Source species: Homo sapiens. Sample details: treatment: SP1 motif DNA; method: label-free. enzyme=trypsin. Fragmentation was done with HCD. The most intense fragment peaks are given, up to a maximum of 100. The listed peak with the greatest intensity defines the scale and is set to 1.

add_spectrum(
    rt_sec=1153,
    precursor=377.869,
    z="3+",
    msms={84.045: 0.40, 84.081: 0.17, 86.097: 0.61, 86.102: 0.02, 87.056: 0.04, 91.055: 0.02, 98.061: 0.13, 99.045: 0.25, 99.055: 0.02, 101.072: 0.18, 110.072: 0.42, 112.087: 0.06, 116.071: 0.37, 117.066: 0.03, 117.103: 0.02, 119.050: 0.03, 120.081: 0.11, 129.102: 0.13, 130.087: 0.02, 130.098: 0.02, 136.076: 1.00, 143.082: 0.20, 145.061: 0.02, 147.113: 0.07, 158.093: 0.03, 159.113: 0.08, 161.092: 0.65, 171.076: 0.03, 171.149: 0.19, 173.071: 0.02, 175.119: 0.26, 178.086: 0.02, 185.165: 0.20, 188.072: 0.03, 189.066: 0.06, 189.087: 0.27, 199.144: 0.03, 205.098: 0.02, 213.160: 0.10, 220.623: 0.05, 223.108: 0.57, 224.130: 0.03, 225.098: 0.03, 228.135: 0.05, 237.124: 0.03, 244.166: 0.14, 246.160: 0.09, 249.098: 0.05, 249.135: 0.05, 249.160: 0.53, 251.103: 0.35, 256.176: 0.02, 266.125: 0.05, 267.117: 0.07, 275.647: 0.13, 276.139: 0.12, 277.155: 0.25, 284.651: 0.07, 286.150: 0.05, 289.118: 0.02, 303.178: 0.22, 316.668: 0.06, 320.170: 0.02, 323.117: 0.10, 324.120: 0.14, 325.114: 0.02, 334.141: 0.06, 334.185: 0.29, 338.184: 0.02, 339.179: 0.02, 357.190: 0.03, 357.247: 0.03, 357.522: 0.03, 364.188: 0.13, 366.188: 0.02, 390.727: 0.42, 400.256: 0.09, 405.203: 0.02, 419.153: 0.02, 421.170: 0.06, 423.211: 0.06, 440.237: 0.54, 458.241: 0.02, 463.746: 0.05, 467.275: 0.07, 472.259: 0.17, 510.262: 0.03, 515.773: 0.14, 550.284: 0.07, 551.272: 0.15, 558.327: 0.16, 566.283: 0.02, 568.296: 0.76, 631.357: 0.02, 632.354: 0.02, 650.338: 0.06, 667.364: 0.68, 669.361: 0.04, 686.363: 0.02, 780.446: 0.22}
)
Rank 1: TSYLVQHQR, secure
Calculated mass: 1130.5833 Da | Intensity explained: 73% | Organism: Homo sapiens | Precursor neutral mass: 1130.585 Da
What each peak is: Imm-Q-NH3 (84.045), Imm-L/I (86.097), Imm-Q (101.072), Imm-H (110.072), Imm-R-NH3 (112.087), Imm-Y (136.076), y1-NH3 (158.093), a2 (161.092), b2-H2O (171.076), y1 (175.119), int. LV-CO (185.165), b2 (189.087), int. LV (213.160), y3++ (220.623), int. SY-CO (223.108), int. VQ (228.135), int. YL-CO (249.160), int. SY (251.103), int. QH (266.125), y4-NH3++ (276.139), int. YL (277.155), y4++ (284.651), y2-NH3 (286.150), y2 (303.178), b3-H2O (334.141), y5++ (334.185), int. SYL (364.188), y6++ (390.727), y3-NH3 (423.211), y3 (440.237), y7-NH3++ (463.746), y7++ (472.259), y8++ (515.773), y4-H2O (550.284), y4-NH3 (551.272), y4 (568.296), y5-NH3 (650.338), y5 (667.364), y6 (780.446)